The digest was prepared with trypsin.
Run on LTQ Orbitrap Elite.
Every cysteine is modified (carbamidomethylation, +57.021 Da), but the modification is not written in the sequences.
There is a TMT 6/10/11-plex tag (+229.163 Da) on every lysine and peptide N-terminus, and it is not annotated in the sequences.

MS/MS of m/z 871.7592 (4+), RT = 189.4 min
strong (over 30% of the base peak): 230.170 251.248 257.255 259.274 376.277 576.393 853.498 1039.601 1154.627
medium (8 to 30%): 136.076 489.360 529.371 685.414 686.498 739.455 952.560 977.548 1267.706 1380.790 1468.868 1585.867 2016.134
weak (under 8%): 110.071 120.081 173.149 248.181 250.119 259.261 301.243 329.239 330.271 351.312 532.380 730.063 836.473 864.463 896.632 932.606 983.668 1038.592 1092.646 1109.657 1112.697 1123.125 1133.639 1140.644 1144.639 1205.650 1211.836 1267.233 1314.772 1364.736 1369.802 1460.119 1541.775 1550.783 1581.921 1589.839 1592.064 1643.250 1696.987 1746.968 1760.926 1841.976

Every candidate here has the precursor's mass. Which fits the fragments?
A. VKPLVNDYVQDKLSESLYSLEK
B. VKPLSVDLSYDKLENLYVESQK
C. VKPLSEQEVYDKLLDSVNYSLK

C; VKPLSEQEVYDKLLDSVNYSLK.

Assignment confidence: 0.99
Assignments: 136.076 Y immonium, 230.170 tag ion, 301.243 a1+, 329.239 b1+, 376.277 y1+, 489.360 y2+, 576.393 y3+, 685.414 b8++, 686.498 b2+, 739.455 y4+, 836.473 y5-NH3+, 853.498 y5+, 896.632 b4+, 952.560 y6+, 983.668 b5+, 1039.601 y7+, 1112.697 b6+, 1154.627 y8+, 1267.706 y9+, 1369.802 b8+, 1380.790 y10+, 1468.868 b9+, 1746.968 b11+, 2016.134 y13+